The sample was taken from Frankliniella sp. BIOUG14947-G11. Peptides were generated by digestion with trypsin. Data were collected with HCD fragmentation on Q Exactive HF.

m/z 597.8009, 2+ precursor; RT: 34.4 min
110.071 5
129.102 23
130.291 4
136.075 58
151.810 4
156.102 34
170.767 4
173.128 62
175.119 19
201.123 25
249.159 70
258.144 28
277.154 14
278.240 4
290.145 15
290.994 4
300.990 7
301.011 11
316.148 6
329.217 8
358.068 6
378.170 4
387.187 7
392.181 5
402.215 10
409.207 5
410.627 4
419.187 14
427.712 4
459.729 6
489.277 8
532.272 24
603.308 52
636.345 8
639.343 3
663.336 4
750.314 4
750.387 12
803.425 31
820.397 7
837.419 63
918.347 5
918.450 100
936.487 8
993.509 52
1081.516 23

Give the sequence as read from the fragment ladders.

The precursor ion (m/z 597.8009, charge 2+) has a neutral mass of 1193.587 Da.

y ions, from the C-terminus, starting at water plus a proton (19.018):
y1 175.119: +156.101 = R
y2 290.145: +115.026 = D
y3 419.187: +129.042 = E
y4 532.272: +113.085 = L/I
y5 603.308: +71.036 = A
y? 803.425: +200.117 = a gap consistent with L/I + S, or T + V
y? 918.450: +115.025 = D
y? 1081.516: +163.066 = Y
Last y ion to whole peptide (MH+): 113.08 = L/I

Take a proton (1.007) as the start and read the b series from the N-terminus:
b2 277.154: +276.147 = a gap consistent with L/I + Y
b3 392.181: +115.027 = D
b? 663.336: +271.155 = a gap, left open

Together the steps give LYD<200.117>ALEDR, with each open stretch written as its mass. L is written for L/I.

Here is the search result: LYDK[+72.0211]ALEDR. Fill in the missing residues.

200.117 Da is K[+72.0211], whose residues add up to 200.116.
The whole peptide comes to 1193.593 Da, against 1193.587 measured.

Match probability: 90%
Fragment assignments: imm Y = 136.08, y1 = 175.12, a2 = 249.16, b2 = 277.15, y2 = 290.15, int. DK[+72.0211] = 316.15, int. DK[+72.0211]A = 387.19, b3 = 392.18, y6^2 = 402.22, y3 = 419.19, y7^2 = 459.73, y4 = 532.27, y5 = 603.31, b5 = 663.34, y6 = 803.43, y7 = 918.45, y8 = 1081.52